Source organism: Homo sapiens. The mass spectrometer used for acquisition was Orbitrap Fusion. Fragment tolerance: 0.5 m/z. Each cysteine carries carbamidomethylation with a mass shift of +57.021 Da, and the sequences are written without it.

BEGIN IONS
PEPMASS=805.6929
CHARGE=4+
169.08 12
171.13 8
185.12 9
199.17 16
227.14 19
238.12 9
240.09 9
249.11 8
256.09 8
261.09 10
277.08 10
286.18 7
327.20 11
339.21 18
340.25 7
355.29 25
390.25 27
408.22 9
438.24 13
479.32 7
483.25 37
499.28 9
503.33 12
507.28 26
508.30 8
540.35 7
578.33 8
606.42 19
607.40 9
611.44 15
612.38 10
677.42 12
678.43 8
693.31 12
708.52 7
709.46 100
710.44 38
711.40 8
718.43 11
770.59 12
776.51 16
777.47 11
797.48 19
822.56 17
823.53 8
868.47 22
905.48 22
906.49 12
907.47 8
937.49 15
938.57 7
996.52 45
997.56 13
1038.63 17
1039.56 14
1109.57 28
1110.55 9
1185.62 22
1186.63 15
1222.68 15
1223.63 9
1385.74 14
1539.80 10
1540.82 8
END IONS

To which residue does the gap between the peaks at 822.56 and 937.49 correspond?
Gap of 114.93 observed, consistent with residue mass 115.03 for aspartate (D).

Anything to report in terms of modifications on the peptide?
Yes, this peptide has a heavy SILAC label on R33.

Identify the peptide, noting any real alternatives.
VAPAPAAVVPPTGPGMAPVPTGVFTDIPISNIR[Label:13C(6)15N(4)] (prob. 0.99)

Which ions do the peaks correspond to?
709.46 [y6], 710.44 [y6 13C], 507.28 [b6], 355.29 [y6 2+], 868.47 [y16 2+], 1185.62 [y10], 339.21 [b4], 1038.63 [y9], 822.56 [y7], 776.51 [b9], 937.49 [y8], 1222.68 [y24 2+], 1186.63 [y10 13C], 1039.56 [y9 13C], 770.59 [y14 2+], 677.42 [b8], 777.47 [b9 13C], 612.38 [y5], 1539.80 [y14], 499.28 [y4], 185.12 [y1], 508.30 [b6 13C], 823.53 [y7 13C], 578.33 [b7], 1540.82 [y14 13C], 171.13 [b2], 938.57 [y8 13C], 479.32 [a6]